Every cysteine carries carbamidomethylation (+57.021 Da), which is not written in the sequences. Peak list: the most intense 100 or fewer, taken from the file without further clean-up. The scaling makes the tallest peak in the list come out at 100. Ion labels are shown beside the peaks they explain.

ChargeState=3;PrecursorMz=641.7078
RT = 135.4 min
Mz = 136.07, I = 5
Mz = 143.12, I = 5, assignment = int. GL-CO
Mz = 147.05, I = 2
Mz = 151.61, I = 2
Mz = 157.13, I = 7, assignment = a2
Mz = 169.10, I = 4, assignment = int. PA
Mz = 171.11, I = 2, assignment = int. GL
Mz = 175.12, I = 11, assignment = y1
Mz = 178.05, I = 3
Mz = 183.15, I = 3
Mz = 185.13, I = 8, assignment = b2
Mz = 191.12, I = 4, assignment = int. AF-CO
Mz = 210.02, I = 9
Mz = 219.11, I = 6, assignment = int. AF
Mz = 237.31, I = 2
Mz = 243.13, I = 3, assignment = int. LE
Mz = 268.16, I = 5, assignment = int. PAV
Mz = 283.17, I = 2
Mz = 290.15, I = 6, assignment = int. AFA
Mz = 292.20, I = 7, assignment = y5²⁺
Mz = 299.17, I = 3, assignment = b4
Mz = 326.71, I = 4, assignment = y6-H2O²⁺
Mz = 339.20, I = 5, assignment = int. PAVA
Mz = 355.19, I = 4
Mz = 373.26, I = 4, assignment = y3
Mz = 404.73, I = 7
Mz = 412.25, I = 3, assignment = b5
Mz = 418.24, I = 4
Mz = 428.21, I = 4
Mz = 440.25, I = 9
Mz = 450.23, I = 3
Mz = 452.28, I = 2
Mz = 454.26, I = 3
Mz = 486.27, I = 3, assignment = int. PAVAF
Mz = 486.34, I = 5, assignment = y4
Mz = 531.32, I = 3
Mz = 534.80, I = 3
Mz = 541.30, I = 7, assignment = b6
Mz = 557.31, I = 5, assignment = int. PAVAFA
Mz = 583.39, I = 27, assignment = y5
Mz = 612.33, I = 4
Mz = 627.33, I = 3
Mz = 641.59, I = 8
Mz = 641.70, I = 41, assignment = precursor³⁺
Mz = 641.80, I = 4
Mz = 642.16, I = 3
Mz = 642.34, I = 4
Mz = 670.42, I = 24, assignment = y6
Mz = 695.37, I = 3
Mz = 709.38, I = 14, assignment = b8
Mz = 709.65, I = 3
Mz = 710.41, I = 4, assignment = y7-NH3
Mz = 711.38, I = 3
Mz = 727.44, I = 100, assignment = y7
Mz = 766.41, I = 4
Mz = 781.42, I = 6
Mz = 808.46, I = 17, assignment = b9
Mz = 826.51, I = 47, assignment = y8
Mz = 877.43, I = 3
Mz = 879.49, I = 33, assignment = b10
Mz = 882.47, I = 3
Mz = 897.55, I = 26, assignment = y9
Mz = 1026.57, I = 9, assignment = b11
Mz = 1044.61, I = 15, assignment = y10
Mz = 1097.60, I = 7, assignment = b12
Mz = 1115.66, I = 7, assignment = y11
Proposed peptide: LAGGLEPAVAFAVGSPLVVR
ID confidence: very strong
Modifications: none
Elemental formula: C89H147N23O24
Backbone bonds with an ion: 15 of 19
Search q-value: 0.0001
Neutral mass: 1922.102 Da
Residues the ladder does not order: L1-A2, P7-A8

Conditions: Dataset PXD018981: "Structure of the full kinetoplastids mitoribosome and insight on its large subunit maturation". The study's record names Leishmania tarentolae and Trypanosoma cruzi cruzi. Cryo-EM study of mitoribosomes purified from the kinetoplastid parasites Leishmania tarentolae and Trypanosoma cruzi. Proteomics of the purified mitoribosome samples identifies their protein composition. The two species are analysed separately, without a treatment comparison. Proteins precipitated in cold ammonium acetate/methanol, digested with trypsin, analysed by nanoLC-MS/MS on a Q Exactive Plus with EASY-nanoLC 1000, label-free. Digestion protease: trypsin.